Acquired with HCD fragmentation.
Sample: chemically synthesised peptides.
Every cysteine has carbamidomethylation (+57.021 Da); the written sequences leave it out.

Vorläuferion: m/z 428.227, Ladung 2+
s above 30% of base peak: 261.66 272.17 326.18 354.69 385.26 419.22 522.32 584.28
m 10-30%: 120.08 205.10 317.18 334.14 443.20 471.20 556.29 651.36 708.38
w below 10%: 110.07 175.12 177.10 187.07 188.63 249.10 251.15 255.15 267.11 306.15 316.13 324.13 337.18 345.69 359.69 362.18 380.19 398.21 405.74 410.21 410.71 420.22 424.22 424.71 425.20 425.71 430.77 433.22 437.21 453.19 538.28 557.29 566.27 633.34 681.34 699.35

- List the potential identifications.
  * FGEHLPR: confident, 99%

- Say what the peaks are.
  110.07 = imm(H) | 120.08 = imm(F) | 175.12 = y1 | 177.10 = a2 | 187.07 = internal GE | 205.10 = b2 | 249.10 = internal EH-H2O | 251.15 = internal HL | 255.15 = y2-NH3 | 261.66 = y4++ | 267.11 = internal EH | 272.17 = y2 | 306.15 = a3 | 316.13 = b3-H2O | 317.18 = y5-H2O++ | 324.13 = internal GEH | 326.18 = y5++ | 334.14 = b3 | 345.69 = y6-H2O++ | 354.69 = y6++ | 362.18 = internal EHL-H2O | 380.19 = internal EHL | 385.26 = y3 | 419.22 = precursor-H2O++ | 437.21 = internal GEHL | 443.20 = a4 | 453.19 = b4-H2O | 471.20 = b4 | 522.32 = y4 | 556.29 = a5 | 566.27 = b5-H2O | 584.28 = b5 | 633.34 = y5-H2O | 651.36 = y5 | 681.34 = b6 | 708.38 = y6

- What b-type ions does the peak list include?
  b2, b3, b4, b5 and b6.

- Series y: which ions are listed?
  y1, y2, y3, y4, y5 and y6.